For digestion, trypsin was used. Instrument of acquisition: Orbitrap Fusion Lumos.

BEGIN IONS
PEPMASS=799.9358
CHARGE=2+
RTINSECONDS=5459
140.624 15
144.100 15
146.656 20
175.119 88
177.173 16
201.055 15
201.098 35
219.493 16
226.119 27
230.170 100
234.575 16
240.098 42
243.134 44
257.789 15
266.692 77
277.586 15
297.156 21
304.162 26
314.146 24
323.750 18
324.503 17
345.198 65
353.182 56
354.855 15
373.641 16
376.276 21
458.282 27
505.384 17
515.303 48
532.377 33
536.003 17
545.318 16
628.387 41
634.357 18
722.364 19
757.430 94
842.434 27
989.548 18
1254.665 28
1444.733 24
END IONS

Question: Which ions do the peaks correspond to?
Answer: 175.12 y1 +R | 304.16 y2 +E | 842.43 y7 | 1254.67 y11 | 345.20 b1 +[+229.1629]-D | 458.28 b2 +L | 515.30 b3 +G | 628.39 b4 +L | 757.43 b5 +E | 297.16 internal-PQA | 230.17 tag ion

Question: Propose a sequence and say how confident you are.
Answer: [+229.1629]-DLGLEPQALEER (0.99)